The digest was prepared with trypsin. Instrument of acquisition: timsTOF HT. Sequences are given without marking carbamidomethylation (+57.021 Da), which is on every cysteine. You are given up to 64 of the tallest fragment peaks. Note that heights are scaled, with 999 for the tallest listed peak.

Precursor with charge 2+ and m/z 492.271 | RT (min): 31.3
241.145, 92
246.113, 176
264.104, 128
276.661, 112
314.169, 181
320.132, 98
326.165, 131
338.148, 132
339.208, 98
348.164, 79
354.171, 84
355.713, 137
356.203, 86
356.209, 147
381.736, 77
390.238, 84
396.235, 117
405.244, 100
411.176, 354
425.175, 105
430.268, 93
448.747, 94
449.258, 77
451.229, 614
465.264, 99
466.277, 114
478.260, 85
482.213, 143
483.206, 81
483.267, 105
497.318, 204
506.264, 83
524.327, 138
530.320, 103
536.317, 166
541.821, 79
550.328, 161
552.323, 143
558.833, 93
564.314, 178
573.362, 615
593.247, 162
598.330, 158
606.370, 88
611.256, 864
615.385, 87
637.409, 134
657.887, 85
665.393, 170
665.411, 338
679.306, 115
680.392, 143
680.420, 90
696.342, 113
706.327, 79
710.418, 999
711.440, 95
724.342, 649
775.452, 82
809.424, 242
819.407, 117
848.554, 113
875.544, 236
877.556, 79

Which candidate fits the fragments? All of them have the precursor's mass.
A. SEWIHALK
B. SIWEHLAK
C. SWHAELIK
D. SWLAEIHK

SWHAELIK, labeled C. How many b and y ions match? 2 for A, 1 for B, 8 for C and 3 for D.

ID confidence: 99%
Matched peaks:
- 710.418: y(6)
- 611.256: b(5)
- 724.342: b(6)
- 573.362: y(5)
- 451.229: internal HAEL
- 411.176: b(3)
- 314.169: internal AEL
- 593.247: b(5)-H2O
- 482.213: b(4)
- 355.713: y(6) 2+
- 819.407: b(7)-H2O
- 696.342: a(6)
- 483.267: p-H2O 2+
- 448.747: y(7) 2+
- 706.327: b(6)-H2O